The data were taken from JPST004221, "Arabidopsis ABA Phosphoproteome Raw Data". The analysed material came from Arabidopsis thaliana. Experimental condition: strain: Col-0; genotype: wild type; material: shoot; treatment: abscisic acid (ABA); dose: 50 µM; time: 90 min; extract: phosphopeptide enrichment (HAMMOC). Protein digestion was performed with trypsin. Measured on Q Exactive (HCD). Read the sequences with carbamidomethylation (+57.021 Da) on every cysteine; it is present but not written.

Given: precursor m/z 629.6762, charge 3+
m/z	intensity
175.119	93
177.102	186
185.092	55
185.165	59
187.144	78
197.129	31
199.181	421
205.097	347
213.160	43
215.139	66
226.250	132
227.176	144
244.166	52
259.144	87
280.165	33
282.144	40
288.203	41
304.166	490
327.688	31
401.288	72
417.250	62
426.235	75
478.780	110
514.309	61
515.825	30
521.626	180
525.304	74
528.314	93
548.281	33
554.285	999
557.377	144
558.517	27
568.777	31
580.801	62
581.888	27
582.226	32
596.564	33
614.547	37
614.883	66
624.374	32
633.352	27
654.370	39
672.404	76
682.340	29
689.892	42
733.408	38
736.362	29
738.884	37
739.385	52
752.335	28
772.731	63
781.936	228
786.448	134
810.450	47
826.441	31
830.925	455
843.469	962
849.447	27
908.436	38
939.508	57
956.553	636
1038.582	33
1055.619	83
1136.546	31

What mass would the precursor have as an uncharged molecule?
M = (m/z − 1.00728) × 3 = 1886.007 Da.

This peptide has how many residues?
Residue count: 17.

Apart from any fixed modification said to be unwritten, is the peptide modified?
Yes; phosphorylation on S13.

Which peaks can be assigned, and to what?
y1 (175.119), a2 (199.181), b2 (227.176), y6-H3PO4(2+) (327.688), internal PSLQ (426.235), y4 (514.309), internal PSLQV (525.304), y15(3+) (554.285), y10(2+) (568.777), internal PSLQVV (624.374), y12-H3PO4(2+) (633.352), y6-H3PO4 (654.370), y12(2+) (682.340), y13-H3PO4(2+) (689.892), y14-H3PO4(2+) (733.408), y13(2+) (738.884), y13(2+)+i (739.385), y15-H3PO4(2+) (781.936), y15(2+) (830.925), y8 (908.436), y9-H3PO4 (939.508), y10 (1136.546)

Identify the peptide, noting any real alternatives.
LIPSLQVVEGVAS[Phospho]PNKR
Estimated confidence: 0.99
Not ruled out: none found
Probably co-isolated: GFVLGNDGVLLR, 2+, precursor 630.36. Ions: b2 (205.097), y2 (288.203), b3 (304.166), y3 (401.288), b4 (417.250), y5 (557.377), y6 (672.404), y7 (786.448), y8 (843.469), y9 (956.553), y10 (1055.619)